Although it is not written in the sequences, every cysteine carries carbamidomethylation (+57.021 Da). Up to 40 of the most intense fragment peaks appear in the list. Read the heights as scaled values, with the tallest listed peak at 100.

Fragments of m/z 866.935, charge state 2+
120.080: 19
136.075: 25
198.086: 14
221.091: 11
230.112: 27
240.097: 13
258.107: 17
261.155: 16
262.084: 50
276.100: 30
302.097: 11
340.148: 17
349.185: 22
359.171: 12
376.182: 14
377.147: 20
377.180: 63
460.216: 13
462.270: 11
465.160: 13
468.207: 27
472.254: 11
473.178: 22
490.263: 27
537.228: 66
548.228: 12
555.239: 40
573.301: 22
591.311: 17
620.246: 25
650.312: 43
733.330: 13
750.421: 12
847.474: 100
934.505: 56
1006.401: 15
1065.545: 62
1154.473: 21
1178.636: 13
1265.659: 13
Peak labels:
- y7, 750.42
- y8 +P, 847.47
- y9 +S, 934.51
- y10 +M, 1065.55
- y11 +I, 1178.64
- y12 +S, 1265.66
- b3 +(-17.03)-QVE, 340.15
- b4 +Q, 468.21
- b5 +S, 555.24
- b5-H2O, 537.23
- b6-H2O, 650.31
- int. EQ-CO, 230.11
- int. EQ-H2O, 240.10
- int. EQ, 258.11
Top hit: (-17.03)-QVEQSIMSPPAQGIHK
ID confidence: fairly confident
PTMs: cyclisation to pyroglutamate on the N-terminus
Bonds covered: 7 of 15
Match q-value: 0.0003
Residues the ladder does not order: Q1-E3, P10-K16

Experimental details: Species sampled: Actinia fragacea. Peptides were generated by digestion with trypsin. Acquisition was done on Q Exactive HF.